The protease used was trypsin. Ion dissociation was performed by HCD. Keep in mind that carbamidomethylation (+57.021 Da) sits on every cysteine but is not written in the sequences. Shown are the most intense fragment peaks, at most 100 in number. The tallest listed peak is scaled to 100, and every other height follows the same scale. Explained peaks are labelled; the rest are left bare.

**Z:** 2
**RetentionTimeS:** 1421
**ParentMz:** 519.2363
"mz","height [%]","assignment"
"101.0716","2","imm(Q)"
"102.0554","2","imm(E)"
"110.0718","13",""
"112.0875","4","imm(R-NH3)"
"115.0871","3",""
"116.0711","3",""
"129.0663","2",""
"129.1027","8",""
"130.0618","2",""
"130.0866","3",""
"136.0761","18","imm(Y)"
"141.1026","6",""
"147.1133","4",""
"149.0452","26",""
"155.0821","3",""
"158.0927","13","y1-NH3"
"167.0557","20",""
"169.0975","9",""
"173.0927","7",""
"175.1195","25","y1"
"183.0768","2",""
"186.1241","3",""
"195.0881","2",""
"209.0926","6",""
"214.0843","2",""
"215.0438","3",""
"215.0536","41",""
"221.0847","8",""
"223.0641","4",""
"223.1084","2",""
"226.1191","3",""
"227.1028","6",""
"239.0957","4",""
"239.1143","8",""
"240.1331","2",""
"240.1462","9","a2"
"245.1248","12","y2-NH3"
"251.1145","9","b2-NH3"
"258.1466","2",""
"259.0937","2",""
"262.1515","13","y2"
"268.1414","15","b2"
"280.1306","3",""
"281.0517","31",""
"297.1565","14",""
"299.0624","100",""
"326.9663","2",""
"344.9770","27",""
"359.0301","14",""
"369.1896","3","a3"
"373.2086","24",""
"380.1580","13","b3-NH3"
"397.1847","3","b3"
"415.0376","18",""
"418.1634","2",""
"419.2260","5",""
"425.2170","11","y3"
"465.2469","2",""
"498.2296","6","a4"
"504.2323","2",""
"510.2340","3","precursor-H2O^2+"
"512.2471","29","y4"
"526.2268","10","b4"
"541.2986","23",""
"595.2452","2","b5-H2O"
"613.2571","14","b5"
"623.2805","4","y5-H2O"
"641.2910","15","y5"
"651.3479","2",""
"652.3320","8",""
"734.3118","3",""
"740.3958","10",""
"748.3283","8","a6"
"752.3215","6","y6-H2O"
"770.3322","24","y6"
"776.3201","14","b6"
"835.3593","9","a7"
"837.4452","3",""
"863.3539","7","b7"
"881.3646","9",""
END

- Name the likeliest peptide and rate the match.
  (pyro)-QREESYSR
Confidence: secure
Probable co-eluting peptide: EAPAQPAPEK/2 at m/z 519.27, with 147.1133 y1; 373.2086 y3; 541.2986 y5; 740.3958 y7; 837.4452 y8